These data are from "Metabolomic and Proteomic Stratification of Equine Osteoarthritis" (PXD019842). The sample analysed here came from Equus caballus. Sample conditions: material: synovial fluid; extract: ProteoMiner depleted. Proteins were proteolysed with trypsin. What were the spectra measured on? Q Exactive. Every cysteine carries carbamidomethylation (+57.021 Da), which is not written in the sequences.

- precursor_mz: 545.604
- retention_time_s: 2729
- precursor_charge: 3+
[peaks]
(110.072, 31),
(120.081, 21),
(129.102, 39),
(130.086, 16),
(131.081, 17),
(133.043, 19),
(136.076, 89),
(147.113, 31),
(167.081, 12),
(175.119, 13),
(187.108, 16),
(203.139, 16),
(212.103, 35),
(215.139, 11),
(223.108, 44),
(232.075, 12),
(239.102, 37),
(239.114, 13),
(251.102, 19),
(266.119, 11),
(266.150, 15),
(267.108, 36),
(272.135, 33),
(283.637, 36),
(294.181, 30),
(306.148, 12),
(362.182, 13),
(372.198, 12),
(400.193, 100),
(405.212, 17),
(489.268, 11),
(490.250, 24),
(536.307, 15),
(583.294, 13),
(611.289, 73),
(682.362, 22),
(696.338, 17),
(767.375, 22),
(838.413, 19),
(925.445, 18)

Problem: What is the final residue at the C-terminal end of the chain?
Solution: Lysine, written K.

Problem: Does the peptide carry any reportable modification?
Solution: Modifications to report: none.

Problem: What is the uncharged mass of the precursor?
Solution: The expression (m/z − 1.00728) × 3 evaluates to 1633.790 Da.

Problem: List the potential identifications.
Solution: RDQPNVSAACLEFK (0.99)

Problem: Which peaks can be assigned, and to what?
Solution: 400.193 = b3; 611.289 = b5; 129.102 = y1-H2O; 212.103 = internal PN; 272.135 = b2; 147.113 = y1; 294.181 = y2; 767.375 = y6; 120.081 = Imm-F; 133.043 = Imm-C(cam); 838.413 = y7; 925.445 = y8; 696.338 = y5; 405.212 = y3-H2O; 130.086 = y1-NH3; 187.108 = internal VS; 536.307 = y4; 583.294 = a5; 306.148 = b5²⁺; 372.198 = a3; 232.075 = internal AC